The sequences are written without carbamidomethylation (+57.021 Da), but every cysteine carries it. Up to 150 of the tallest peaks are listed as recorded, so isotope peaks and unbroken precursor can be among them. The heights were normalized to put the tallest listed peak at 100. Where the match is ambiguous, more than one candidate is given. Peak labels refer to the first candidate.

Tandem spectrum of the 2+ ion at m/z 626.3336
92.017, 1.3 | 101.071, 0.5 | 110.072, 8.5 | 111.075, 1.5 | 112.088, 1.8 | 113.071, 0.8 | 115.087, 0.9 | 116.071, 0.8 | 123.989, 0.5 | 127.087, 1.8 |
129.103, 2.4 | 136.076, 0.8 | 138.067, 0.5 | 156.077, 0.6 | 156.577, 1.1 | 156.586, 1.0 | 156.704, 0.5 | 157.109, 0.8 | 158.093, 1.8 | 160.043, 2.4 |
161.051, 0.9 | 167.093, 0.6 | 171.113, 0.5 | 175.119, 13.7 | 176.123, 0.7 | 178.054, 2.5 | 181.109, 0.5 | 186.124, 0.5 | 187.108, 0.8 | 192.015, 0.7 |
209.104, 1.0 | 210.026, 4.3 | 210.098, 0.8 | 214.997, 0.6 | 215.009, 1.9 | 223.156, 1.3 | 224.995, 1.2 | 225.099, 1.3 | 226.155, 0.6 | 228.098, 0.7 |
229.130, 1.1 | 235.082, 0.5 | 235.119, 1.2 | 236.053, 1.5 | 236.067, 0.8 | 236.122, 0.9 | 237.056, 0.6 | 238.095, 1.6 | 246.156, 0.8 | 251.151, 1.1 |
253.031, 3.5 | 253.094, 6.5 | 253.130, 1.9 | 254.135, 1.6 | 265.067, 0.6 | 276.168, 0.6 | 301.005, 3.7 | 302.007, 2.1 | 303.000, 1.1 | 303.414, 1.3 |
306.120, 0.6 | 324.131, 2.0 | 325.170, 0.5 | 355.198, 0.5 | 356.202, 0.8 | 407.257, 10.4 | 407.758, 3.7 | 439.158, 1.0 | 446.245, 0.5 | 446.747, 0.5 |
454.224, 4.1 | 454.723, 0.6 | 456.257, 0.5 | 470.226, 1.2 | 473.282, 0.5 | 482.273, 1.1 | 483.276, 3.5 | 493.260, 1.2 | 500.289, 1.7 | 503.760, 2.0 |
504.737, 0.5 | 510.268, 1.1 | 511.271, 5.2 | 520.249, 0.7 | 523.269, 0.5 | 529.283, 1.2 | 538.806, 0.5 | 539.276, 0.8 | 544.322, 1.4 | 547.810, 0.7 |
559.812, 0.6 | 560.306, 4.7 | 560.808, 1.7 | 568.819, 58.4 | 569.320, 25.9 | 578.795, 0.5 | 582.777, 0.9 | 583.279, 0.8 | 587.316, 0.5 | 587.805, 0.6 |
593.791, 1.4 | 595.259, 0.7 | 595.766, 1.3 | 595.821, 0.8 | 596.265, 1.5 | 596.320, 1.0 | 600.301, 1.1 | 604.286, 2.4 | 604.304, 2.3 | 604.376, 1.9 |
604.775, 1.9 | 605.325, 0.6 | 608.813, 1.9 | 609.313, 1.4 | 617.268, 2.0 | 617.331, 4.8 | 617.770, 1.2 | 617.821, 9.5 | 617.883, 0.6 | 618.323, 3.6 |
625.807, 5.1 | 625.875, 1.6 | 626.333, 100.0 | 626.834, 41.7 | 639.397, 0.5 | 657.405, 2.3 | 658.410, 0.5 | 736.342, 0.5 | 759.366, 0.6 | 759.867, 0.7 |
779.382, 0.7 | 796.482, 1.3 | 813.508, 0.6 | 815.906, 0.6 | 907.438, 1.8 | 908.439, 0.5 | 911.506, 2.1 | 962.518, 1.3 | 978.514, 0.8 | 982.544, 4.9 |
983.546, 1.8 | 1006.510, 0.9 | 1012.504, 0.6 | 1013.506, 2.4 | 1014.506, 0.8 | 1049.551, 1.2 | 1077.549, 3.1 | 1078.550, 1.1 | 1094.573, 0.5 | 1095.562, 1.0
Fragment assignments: 175.119 y1, 246.156 y2, 473.282 y4, 544.322 y5, 657.405 y6, 813.508 y7, 407.257 y7++, 500.289 y9++, 568.819 y10++, 253.094 b2, 324.131 b3, 439.158 b4, 595.259 b5, 779.382 b7, 907.438 b8, 454.224 b8++, 1006.510 b9, 503.760 b9++, 1077.549 b10, 539.276 b10++, 157.109 y1-H2O, 158.093 y1-NH3, 229.130 y2-NH3, 456.257 y4-NH3, 796.482 y7-NH3, 911.506 y8-NH3, 982.544 y9-NH3, 559.812 y10-H2O++, 560.306 y10-NH3++, 235.082 b2-H2O, 306.120 b3-H2O, 225.099 a2, 978.514 a9, 1049.551 a10, 617.331 prec-H2O++, 617.821 prec-NH3++, 626.333 prec++, 171.113 int VA, 181.109 int HA-CO, 209.104 int HA, 101.071 immonium Q, 110.072 immonium H, 112.088 immonium R-NH3, 111.075 immonium H iso1, 176.123 y1 iso1, 407.758 y7++ iso1, 454.723 b8++ iso1, 560.808 y10-NH3++ iso1, 569.320 y10++ iso1, 618.323 prec-NH3++ iso1, 626.834 prec++ iso1, 658.410 y6 iso1, 908.439 b8 iso1, 983.546 y9-NH3 iso1, 1078.550 b10 iso1
Likeliest peptide: DHADRIAQVAR
Conf.: almost certain
Competing matches: none found
Modified residues: none
Chemical formula: C51H86N20O17
Share of listed intensity explained: 74%
Backbone bonds with an ion: 10 of 10
Organism: Candidatus Nitrospira
Neutral mass: 1250.653 Da
Residues whose order the peaks leave open: none

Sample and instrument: The sample under study is from Candidatus Nitrospira inopinata. Protein cleavage by trypsin. Tandem mass spectra were obtained on Q Exactive HF by means of HCD fragmentation.